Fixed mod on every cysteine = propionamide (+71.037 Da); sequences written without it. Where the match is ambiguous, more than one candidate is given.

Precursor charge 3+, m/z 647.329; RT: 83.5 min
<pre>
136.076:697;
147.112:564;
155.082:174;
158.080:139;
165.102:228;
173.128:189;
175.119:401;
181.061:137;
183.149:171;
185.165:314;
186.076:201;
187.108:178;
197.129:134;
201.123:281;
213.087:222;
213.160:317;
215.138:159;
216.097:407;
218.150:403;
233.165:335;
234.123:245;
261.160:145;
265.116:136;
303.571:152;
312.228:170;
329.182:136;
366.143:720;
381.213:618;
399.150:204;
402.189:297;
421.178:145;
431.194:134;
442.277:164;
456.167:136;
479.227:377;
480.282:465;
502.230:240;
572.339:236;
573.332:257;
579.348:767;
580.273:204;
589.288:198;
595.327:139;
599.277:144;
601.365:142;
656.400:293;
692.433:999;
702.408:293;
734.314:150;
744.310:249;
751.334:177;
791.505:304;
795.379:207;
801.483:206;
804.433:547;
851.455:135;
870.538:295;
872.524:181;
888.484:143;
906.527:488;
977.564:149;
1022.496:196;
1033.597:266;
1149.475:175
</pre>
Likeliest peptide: FW(diox)ITNGPDADVLVVYAK
Conf.: 90%
Chemical formula: C91H134N20O27
Calculated monoisotopic mass: 1938.9727 Da
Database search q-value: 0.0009
Protein: Isovaleryl-CoA dehydrogenase, mitochondrial (IVD, Q3SZI8)
Protein positions: 197-213
Observed mass: 1938.965 Da
Marked peaks: 136.076: imm Y | 147.112: y(1) | 155.082: internal-GP | 185.165: internal-VL-CO | 197.129: internal-IT-H2O | 201.123: y(2)-NH3 | 213.087: internal-PD | 213.160: internal-VL | 215.138: internal-IT | 216.097: internal-TN | 218.150: y(2) | 312.228: internal-VLV | 329.182: internal-ITN | 366.143: b(2) | 381.213: y(3) | 399.150: internal-PDAD | 479.227: b(3) | 480.282: y(4) | 579.348: y(5) | 580.273: b(4) | 595.327: y(11)++ | 692.433: y(6) | 734.314: b(6)-NH3 | 751.334: b(6) | 791.505: y(7) | 906.527: y(8) | 977.564: y(9) | 1149.475: b(10)

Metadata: Taxonomy: Bos taurus. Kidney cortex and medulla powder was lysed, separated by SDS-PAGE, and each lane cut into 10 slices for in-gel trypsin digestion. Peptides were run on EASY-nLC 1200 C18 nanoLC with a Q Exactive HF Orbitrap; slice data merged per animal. Recorded for this sample: strain: German Holstein; material: kidney cortex and medulla; medium: total mixed ration, 15% crude protein. Proteins were digested with trypsin. Source instrument: Q Exactive HF.